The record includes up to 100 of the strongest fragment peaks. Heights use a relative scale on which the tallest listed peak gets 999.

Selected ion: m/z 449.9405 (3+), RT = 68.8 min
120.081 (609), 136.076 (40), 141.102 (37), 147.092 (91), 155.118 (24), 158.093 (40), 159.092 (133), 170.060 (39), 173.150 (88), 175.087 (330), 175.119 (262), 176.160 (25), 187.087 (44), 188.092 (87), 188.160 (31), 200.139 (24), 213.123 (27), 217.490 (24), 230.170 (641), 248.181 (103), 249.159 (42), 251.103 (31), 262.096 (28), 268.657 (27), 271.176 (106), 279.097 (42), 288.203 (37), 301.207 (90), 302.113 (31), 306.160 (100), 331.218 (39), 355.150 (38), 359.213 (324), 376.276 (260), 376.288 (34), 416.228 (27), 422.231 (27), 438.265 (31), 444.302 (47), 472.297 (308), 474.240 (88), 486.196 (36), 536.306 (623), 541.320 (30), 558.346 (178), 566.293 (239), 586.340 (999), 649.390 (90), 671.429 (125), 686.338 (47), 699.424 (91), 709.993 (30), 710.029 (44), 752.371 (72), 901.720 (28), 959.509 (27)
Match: (tmt)-ELNIIC(cam)K(tmt)
Probability: 99%
Other possibilities: none close
Monoisotopic mass: 1346.7998 Da; Explained intensity: 53%; Bonds covered: 6 of 6; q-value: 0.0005; Precursor neutral mass: 1346.800 Da
Annotated peaks:
mz,ion
376.276,y_1
536.306,y_2
268.657,y_2 2+
649.390,y_3
359.213,b_1
472.297,b_2
586.340,b_3
699.424,b_4
331.218,a_1
444.302,a_2
558.346,a_3
671.429,a_4
230.170,intact tag

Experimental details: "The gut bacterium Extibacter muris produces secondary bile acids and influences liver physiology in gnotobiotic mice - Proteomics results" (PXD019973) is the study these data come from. Sample: Mus musculus. Conditions of this sample: material: liver. Digest: trypsin. Instrument = Q Exactive HF.